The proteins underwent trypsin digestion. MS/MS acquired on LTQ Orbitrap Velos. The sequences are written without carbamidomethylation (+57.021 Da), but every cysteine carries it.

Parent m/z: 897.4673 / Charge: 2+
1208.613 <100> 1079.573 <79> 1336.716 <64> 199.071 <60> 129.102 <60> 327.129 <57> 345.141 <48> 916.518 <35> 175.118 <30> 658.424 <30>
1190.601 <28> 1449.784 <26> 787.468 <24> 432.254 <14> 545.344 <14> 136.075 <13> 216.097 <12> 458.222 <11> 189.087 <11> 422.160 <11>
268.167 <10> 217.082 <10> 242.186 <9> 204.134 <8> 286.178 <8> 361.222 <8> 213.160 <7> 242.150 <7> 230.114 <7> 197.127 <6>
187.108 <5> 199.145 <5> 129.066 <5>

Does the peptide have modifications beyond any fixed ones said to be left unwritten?
Negative.

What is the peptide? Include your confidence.
DTQLKEYEELLASVR
ID confidence: very high

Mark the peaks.
1208.613 is y10 | 1079.573 is y9 | 1336.716 is y11 | 199.071 is b2-H2O | 327.129 is b3-H2O | 345.141 is b3 | 916.518 is y8 | 175.118 is y1 | 658.424 is y6 | 1190.601 is y10-H2O | 1449.784 is y12 | 787.468 is y7 | 432.254 is y4 | 545.344 is y5 | 136.075 is Imm-Y | 458.222 is b4 | 189.087 is a2 | 217.082 is b2 | 242.186 is int. LK | 361.222 is y3 | 242.150 is int. QL | 230.114 is int. TQ | 187.108 is int. SV

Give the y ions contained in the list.
y1, y3, y4, y5, y6, y7, y8, y9, y10, y11 and y12.

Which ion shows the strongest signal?
Ion y10 is the peak at m/z 1208.613: the last 10 residues (EYEELLASVR), charge 1+.